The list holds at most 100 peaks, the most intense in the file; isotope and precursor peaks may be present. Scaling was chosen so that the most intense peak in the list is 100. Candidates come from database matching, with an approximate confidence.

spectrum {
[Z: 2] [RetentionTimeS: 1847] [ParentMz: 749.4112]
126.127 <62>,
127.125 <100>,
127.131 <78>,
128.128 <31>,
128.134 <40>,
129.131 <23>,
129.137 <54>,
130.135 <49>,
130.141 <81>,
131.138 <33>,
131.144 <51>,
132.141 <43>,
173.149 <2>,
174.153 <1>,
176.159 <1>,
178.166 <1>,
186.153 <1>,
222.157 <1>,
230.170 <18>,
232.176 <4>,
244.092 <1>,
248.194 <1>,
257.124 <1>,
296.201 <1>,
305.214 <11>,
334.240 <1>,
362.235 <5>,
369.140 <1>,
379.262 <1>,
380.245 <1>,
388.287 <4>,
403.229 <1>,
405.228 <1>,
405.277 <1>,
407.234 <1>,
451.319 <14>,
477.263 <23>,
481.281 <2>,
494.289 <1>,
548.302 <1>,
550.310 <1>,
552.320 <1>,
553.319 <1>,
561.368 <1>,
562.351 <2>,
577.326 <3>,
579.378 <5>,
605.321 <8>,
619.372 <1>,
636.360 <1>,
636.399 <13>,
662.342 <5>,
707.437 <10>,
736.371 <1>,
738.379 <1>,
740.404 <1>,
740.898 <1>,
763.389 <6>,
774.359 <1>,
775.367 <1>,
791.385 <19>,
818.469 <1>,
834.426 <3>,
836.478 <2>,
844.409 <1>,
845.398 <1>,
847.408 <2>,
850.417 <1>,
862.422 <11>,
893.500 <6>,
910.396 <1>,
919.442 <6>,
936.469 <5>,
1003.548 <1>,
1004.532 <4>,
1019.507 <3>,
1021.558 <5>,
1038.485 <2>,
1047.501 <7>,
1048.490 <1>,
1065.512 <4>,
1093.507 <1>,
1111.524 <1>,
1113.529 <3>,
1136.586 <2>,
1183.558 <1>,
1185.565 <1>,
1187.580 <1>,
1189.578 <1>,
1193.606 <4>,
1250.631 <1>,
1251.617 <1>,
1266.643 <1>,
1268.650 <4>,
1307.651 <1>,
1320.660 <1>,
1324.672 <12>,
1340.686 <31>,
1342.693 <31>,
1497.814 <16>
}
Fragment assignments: reporter 126.127, reporter 127.125, reporter 127.131, reporter 128.128, reporter 128.134, reporter 129.131, reporter 129.137, reporter 130.135, reporter 130.141, reporter 131.138, reporter 131.144, reporter 132.141, int(DQ) 244.092, int(AGQ) 257.124, cleaved tag 305.214, a1 334.240, b1 362.235, y1 451.319, b2 477.263, y2-18 561.368, y2-17 562.351, a3 577.326, y2 579.378, b3 605.321, y3-17 619.372, y3 636.399, b4 662.342, y4 707.437, prec-18^2 740.404, prec-17^2 740.898, a5 763.389, b5-17 774.359, b5 791.385, y5-18 818.469, a6 834.426, y5 836.478, b6-18 844.409, b6-17 845.398, b6 862.422, y6 893.500, b7 919.442, y7-18 1003.548, y7-17 1004.532, a8 1019.507, y7 1021.558, b8 1047.501, y8 1136.586, prec 1497.814
Peptide: (tmtpro)-GDQGEAGQK(tmtpro)
Match probability: 0.99
Modified residues: a TMTpro tag on the N-terminus and a TMTpro tag on K9
Error: -0.1 ppm
Bonds covered: 8 of 8
Protein: Collagen alpha-1(II) chain (Col2a1, P28481)
Position in protein: 849-857
Taxon: Mus musculus
Precursor neutral mass: 1496.808 Da

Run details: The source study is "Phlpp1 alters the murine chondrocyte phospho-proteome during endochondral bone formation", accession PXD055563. Organism(s): Mus musculus. Conditions of this sample: material: chondrocytes; extract: total protein (unenriched); fraction: 06. The proteins underwent trypsin digestion. The instrument used was Orbitrap Fusion Lumos.